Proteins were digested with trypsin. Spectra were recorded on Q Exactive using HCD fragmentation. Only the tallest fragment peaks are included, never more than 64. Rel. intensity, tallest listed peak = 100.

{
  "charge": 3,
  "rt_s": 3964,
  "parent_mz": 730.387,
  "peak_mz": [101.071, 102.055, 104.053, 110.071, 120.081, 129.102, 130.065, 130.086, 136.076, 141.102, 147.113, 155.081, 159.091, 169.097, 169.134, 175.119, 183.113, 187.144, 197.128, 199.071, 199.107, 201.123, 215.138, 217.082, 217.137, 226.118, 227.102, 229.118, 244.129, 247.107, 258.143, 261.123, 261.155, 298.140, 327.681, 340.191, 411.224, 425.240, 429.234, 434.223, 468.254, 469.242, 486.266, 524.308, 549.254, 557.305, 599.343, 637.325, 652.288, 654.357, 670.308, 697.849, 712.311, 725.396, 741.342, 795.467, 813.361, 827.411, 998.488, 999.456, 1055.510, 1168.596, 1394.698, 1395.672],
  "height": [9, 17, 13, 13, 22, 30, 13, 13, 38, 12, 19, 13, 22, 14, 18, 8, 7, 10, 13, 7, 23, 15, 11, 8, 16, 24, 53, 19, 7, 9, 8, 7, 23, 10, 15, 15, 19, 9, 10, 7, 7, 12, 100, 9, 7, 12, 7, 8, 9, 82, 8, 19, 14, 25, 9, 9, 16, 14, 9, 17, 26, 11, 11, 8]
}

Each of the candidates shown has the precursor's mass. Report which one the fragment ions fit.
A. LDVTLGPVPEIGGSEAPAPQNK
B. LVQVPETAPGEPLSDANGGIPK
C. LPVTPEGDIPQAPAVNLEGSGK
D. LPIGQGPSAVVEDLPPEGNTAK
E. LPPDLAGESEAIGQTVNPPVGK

A - LDVTLGPVPEIGGSEAPAPQNK. Count of matched b and y ions: 16 for A, 2 for B, 2 for C, 1 for D and 2 for E.

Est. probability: 99%
Interpreted peaks: Q immonium 101.071 | E immonium 102.055 | y1-H2O 129.102 | y1-NH3 130.086 | AP-CO internal 141.102 | y1 147.113 | GP internal 155.081 | AP internal 169.097 | PV-CO internal 169.134 | TL-CO internal 187.144 | PV internal 197.128 | SE-H2O internal 199.071 | PE-CO internal 199.107 | a2 201.123 | TL internal 215.138 | SE internal 217.082 | PQ internal 226.118 | PE internal 227.102 | b2 229.118 | y2-NH3 244.129 | y2 261.155 | EAP internal 298.140 | y6++ 327.681 | b4-H2O 411.224 | b4 429.234 | y4-H2O 468.254 | y4-NH3 469.242 | y4 486.266 | b5-H2O 524.308 | y5 557.305 | b6 599.343 | y6-NH3 637.325 | y6 654.357 | y14++ 697.849 | y7 725.396 | b8 795.467 | y10 998.488 | y11 1055.510 | y12 1168.596 | y14 1394.698